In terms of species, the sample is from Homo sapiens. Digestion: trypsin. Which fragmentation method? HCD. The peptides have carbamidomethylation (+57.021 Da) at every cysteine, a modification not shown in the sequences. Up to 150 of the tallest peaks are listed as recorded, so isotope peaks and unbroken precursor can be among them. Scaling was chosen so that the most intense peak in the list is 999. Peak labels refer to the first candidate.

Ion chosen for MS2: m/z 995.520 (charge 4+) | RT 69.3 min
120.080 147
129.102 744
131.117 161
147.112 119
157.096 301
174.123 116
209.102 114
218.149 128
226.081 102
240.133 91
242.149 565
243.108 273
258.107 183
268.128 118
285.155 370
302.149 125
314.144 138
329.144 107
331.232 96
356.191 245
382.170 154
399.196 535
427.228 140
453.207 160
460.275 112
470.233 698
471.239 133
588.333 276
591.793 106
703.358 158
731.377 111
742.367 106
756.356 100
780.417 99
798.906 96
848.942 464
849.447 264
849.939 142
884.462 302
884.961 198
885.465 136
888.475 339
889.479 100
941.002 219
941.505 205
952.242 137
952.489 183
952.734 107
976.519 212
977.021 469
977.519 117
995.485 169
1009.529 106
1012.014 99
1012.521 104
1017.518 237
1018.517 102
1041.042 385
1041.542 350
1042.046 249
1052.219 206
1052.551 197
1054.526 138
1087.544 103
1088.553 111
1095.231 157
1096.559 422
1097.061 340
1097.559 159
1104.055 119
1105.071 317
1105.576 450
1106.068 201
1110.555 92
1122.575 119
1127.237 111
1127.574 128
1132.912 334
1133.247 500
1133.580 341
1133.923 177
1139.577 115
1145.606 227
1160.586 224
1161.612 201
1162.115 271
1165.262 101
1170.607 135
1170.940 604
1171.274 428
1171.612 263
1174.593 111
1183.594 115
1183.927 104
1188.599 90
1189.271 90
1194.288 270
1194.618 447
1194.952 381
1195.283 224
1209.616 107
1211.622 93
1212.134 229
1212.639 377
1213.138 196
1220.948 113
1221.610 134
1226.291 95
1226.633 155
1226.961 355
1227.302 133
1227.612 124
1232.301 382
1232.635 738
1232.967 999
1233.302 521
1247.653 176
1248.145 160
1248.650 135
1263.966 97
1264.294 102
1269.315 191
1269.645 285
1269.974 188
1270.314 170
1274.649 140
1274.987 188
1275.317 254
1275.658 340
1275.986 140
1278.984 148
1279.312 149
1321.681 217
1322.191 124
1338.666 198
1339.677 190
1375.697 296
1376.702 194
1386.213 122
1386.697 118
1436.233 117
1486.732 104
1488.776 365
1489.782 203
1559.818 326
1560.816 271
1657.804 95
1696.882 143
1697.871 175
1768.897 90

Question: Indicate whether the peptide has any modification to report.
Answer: Yes, it bears carbamylation on the N-terminus.

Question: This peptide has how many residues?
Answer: Number of residues: 35.

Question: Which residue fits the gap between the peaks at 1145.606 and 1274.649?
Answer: Subtraction gives 129.043, which matches the residue mass of glutamate (E) (129.043).

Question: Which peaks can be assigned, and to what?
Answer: 1232.967 y33(3+) M+2, 129.102 a1, 1232.635 y33(3+) M+1, 470.233 b4, 242.149 int(LQ), 399.196 b3, 1233.302 y33(3+) M+3, 1133.247 y30(3+) M+1, 977.021 y18(2+) M+1, 848.942 y15(2+), 1105.576 y20(2+) M+1, 1194.618 y32(3+) M+1, 1096.559 y20-17(2+), 1041.042 y19(2+), 1232.301 y33(3+), 1194.952 y32(3+) M+2, 1212.639 y22(2+) M+1, 285.155 b2, 1488.776 y13, 1041.542 y19(2+) M+1, 1133.580 y30(3+) M+2, 1097.061 y20-17(2+) M+1, 888.475 y8, 1132.912 y30(3+), 1559.818 y14, 1105.071 y20(2+), 884.462 y16(2+), 157.096 b1, 1375.697 y12, 588.333 y5, 243.108 int(QN), 1162.115 y21(2+) M+1, 1560.816 y14 M+1, 1194.288 y32(3+), 849.447 y15(2+) M+1, 1042.046 y19(2+) M+2, 1017.518 y9, 1212.134 y22(2+), 1145.606 y10, 1195.283 y32(3+) M+3, 941.002 y17(2+), 976.519 y18(2+), 941.505 y17(2+) M+1, 1489.782 y13 M+1, 1106.068 y20(2+) M+2, 1161.612 y21(2+), 884.961 y16(2+) M+1, 1338.666 b11, 1213.138 y22(2+) M+2, 1376.702 y12 M+1, 1339.677 b11 M+1, 258.107 int(EQ), 1133.923 y30(3+) M+3, 1247.653 y23(2+), 1248.145 y23(2+) M+1, 453.207 b4-17, 1097.559 y20-17(2+) M+2, 703.358 y6, 382.170 b3-17, 120.080 imm(F), 1696.882 y15, 427.228 int(QNAL), 1274.649 y11, 314.144 int(QNA), 885.465 y16(2+) M+2, 1170.607 y31(3+), 1248.650 y23(2+) M+2, 471.239 b4 M+1, 218.149 y2, 147.112 y1, 268.128 b2-17, 977.519 y18(2+) M+2, 209.102 int(AH), 460.275 y4, 329.144 int(QEA), 1209.616 b10, 1018.517 y9 M+1, 889.479 y8 M+1, 780.417 y14(2+), 331.232 y3, 1110.555 b9

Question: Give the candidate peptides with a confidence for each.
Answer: [+43.0058]-LQNALNEQRVEFATLQEALAHALTEKEGKDQELAK, 99%

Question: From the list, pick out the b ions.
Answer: b1, b2, b3, b4, b9, b10 and b11.

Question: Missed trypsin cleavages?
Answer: 3; cleavage was missed after R9, K26 and K29.

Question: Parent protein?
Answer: Nuclear mitotic apparatus protein 1 (NUMA1, Q14980), residues 1034 to 1068.

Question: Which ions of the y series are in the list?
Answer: y1, y2, y3, y4, y5, y6, y8, y9, y10, y11, y12, y13, y14, y15, y16, y17, y18, y19, y20, y21, y22, y23, y30, y31, y32 and y33.